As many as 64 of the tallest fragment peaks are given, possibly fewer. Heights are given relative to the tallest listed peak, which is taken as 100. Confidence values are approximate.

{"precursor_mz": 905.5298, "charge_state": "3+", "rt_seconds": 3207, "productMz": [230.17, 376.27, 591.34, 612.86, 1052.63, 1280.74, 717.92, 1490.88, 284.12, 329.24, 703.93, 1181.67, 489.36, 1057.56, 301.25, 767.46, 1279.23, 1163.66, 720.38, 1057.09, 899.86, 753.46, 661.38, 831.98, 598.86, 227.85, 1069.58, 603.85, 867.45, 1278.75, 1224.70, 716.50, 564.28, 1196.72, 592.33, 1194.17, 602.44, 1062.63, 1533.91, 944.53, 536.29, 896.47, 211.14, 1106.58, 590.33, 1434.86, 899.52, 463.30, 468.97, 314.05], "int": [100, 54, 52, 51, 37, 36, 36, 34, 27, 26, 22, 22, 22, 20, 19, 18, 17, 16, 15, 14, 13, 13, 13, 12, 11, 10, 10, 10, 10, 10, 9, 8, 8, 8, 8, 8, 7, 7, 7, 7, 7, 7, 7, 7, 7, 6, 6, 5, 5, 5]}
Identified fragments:
- 376.27: y(1) +K(tmt)
- 489.36: y(2) +I
- 602.44: y(3) +L
- 716.50: y(4) +N
- 1052.63: y(7) +E(-h2o)PQ
- 1181.67: y(8) +E
- 1280.74: y(9) +V
- 1490.88: y(11) +PL
- 1062.63: y(14)^2+ +EFK(tmt)
- 329.24: b(1) +(tmt)-V
- 591.34: b(3) +FD
- 720.38: b(4) +E
- 867.45: b(5) +F
- 1224.70: b(6) +K(tmt)
- 612.86: b(6)^2+
- 661.38: b(7)^2+ +P
- 1434.86: b(8) +L
- 717.92: b(8)^2+
- 1533.91: b(9) +V
- 767.46: b(9)^2+
- 831.98: b(10)^2+ +E
- 1057.09: b(14)^2+
- 1163.66: y(8)-H2O
- 603.85: b(6)-H2O^2+
- 301.25: a(1)
- 899.52: precursor-H2O^3+
- 899.86: precursor-NH3^3+
- 211.14: internal PL
- 230.17: cleaved tag
Peptide matches:
1. (tmt)-VFDEFK(tmt)PLVEE(-h2o)PQNLIK(tmt): probable
Calculated monoisotopic mass: 2713.5663 Da
Explained intensity: 75%
Bond coverage: 13 of 16
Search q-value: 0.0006
Protein match: Albumin (ALB, P02768)
Order not shown by the fragments: F2-D3, E11-Q13

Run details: Sample origin: Homo sapiens. Conditions of this sample: material: vitreous humor. Proteolysis was carried out with trypsin. Run on Orbitrap Exploris 480, fragmented with HCD.